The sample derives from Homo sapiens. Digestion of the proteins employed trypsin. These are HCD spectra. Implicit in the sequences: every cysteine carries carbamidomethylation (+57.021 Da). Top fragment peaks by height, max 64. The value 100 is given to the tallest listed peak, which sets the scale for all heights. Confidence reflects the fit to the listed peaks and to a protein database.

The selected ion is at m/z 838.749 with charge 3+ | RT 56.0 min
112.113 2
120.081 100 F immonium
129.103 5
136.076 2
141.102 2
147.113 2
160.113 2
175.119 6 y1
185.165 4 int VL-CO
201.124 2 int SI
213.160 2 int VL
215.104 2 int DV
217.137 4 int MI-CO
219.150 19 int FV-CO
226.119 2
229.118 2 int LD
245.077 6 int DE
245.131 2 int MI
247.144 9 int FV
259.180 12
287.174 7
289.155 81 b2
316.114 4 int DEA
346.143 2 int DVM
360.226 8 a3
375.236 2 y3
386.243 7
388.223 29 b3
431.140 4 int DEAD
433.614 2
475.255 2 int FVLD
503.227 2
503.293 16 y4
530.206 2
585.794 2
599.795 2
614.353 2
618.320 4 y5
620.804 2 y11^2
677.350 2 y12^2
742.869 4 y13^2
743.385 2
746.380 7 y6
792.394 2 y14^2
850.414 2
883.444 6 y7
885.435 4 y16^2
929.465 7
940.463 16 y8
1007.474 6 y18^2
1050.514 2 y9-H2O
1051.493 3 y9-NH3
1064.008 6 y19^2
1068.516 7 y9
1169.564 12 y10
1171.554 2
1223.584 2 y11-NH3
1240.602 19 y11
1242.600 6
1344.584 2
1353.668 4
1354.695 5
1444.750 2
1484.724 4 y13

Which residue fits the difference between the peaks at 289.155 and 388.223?
The step is 99.068; valine (V) has residue mass 99.068 and matches it.

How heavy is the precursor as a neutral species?
2513.225 Da, i.e. (m/z − 1.00728) × 3.

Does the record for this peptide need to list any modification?
Yes, namely acetylation on the N-terminus.

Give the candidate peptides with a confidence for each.
[+42.0106]-VFVLDEADVMIATQGHQDQSIR [99%]

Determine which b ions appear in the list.
b2 and b3.

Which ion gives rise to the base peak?
The peak at m/z 120.081 is F immonium: the immonium ion of phenylalanine.

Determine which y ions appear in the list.
y1, y3, y4, y5, y6, y7, y8, y9, y10, y11, y12, y13, y14, y16, y18 and y19.

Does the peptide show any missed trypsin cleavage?
No, none.